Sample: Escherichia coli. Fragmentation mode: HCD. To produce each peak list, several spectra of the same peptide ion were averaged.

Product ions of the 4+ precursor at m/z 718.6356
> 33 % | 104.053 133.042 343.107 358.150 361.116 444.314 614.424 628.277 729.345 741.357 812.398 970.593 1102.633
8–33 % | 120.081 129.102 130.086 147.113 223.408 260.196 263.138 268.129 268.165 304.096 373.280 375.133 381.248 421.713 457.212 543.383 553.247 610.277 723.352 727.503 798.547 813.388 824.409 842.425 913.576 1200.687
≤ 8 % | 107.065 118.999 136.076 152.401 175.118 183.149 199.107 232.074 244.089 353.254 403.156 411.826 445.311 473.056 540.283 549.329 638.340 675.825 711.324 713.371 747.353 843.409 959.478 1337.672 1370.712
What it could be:
  EAC(+57.02)PLGLAPTSSTTATLVMGDALAVALLK (confidence 99%)
PTMs: carbamidomethylation on C3
Chemical formula: C125H215N31O41S2
Bonds covered: 15 of 28
From protein: Arabinose 5-phosphate isomerase KdsD (kdsD, P45395)
Position in protein: 152-180
Annotated peaks: 147.113 y1 | 260.196 y2 | 373.280 y3 | 444.314 y4 | 543.383 y5 | 614.424 y6 | 727.503 y7 | 798.547 y8 | 913.576 y9 | 970.593 y10 | 1200.687 y12 | 361.116 b3 | 628.277 b6 | 741.357 b7 | 812.398 b8 | 129.102 y1-H2O | 130.086 y1-NH3 | 343.107 b3-H2O | 553.247 b5-H2O | 610.277 b6-H2O | 723.352 b7-H2O | 713.371 a7 | 199.107 int. PT | 232.074 int. AC(+57.02) | 244.089 int. GDA | 268.165 int. PLG | 304.096 int. MGD | 375.133 int. MGDA | 381.248 int. PLGL | 403.156 int. VMGD | 549.329 int. PLGLAP | 104.053 M immonium | 133.042 C(cam) immonium | 445.311 y4 iso1 | 813.388 b8 iso1